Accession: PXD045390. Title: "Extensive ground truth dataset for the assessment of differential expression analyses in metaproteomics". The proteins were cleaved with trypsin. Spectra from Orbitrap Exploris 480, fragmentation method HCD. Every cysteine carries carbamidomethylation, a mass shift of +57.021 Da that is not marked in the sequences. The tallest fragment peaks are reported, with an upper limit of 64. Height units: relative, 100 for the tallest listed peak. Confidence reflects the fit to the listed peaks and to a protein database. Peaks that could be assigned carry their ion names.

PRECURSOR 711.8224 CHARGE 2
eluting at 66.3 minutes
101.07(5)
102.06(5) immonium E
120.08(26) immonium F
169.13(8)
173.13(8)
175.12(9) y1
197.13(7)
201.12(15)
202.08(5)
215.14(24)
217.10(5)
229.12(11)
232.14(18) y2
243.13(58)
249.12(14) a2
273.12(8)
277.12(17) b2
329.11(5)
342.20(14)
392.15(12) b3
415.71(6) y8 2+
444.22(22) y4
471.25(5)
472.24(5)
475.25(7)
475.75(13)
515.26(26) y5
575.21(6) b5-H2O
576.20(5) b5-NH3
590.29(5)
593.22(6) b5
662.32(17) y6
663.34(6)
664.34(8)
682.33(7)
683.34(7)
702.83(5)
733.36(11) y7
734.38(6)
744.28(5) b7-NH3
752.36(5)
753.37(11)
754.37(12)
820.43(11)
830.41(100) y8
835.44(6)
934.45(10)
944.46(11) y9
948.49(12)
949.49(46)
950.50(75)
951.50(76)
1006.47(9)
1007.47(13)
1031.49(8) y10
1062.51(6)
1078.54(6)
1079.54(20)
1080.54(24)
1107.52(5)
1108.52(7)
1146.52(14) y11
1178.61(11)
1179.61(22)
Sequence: FEDSNPAFAPDGR, probability 90%
Mods: none
Calculated monoisotopic mass: 1421.6212 Da
Precursor error: +6.4 ppm
Matched intensity: 35%
Cleavages seen: 10 of 12
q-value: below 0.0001
Measured neutral mass: 1421.630 Da